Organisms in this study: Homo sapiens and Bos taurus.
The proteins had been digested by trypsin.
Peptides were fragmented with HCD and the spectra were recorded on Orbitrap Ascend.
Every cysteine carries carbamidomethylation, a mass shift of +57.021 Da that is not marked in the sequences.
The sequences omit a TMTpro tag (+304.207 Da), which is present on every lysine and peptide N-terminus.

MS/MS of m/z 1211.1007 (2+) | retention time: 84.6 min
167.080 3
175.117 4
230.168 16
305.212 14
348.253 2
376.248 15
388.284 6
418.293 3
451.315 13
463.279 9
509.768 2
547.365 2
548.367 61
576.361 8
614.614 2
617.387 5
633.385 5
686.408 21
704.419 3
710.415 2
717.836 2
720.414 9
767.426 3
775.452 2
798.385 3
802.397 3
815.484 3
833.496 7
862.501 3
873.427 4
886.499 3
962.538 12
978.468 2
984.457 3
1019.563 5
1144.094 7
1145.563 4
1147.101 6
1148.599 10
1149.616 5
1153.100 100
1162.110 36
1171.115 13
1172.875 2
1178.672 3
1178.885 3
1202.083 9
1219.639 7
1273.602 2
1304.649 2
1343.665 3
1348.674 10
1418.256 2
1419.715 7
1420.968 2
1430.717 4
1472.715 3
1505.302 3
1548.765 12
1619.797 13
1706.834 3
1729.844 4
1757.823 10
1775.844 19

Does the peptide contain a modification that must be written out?
Yes. Reportable: phosphorylation on S16.

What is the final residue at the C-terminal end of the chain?
K (lysine).

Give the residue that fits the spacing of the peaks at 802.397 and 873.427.
gap=71.030; residue=alanine (A); residue mass=71.037

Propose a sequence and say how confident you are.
{"ASLGSLEGEAEAEASS[Phospho]PK": "confident, 99%"}

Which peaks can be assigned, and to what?
451.315  y1
548.367  y2
802.397  y4
873.427  y5
1273.602  y9
376.248  b1
463.279  b2
576.361  b3
633.385  b4
720.414  b5
833.496  b6
962.538  b7
1019.563  b8
1148.599  b9
1219.639  b10
1348.674  b11
1419.715  b12
1548.765  b13
1619.797  b14
1706.834  b15
617.387  y3-H3PO4
704.419  y4-H3PO4
775.452  y5-H3PO4
984.457  y6-H2O
1304.649  y10-H3PO4
815.484  b6-H2O
1775.844  b16-H3PO4
348.253  a1
1162.110  precursor-H3PO4++
1202.083  precursor-H2O++
305.212  cleaved tag

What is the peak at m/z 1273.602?
The ion at m/z 1273.602 is y9, corresponding to the last 9 residues (AEAEASSPK), charge 1+.

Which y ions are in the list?
y1, y2, y4, y5 and y9.